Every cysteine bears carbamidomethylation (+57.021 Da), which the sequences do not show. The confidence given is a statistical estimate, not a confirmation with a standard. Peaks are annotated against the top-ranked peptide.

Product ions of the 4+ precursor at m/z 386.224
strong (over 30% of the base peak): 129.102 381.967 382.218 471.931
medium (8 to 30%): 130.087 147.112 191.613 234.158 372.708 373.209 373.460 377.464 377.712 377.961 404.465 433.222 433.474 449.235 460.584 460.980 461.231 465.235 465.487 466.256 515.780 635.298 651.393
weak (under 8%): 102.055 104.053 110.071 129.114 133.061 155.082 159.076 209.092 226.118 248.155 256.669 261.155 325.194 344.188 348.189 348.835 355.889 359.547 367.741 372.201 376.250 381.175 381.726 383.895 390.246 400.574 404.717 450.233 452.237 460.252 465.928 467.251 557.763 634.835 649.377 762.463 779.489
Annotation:
ion	m/z
y1	147.11
y2	261.16
y3	348.19
y4	449.24
y6	635.30
y9^2+	467.25
y10^2+	515.78
y10^3+	344.19
y13^3+	471.93
b4^2+	256.67
b7	779.49
b7^2+	390.25
b13^3+	465.93
y1-H2O	129.10
y1-NH3	130.09
b2-NH3	226.12
b3-NH3	382.22
b3-NH3^2+	191.61
b4-NH3^2+	248.16
b6-NH3	649.38
b6-NH3^2+	325.19
b7-NH3	762.46
parent-NH3^4+	381.97
int PG	155.08
imm E	102.06
imm R	129.11
Candidate: KNRLPGLKGETSNK
Confidence in the match: 0.99
Mods: none | Molecular formula: C65H116N22O21 | Monoisotopic mass: 1540.8685 Da | Matched intensity: 61% | Backbone bonds with an ion: 9 of 13 | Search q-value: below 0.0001 | Precursor neutral mass: 1540.867 Da | Order not shown by the fragments: N2-L4, G6-L7, G9-E10

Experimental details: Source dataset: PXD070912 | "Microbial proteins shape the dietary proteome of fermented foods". Bead-beating lysis in 5% SDS, S-Trap digestion with trypsin, 1 µg peptides on 75 cm PepMap C18 nanoLC, 140 min gradient, Orbitrap Exploris 480 DDA top-15. Recorded for this sample: material: tempeh; extract: SDS lysate, S-Trap tryptic peptides. Digestion was done with trypsin. Mass spectrometer Orbitrap Exploris 480, fragmentation HCD.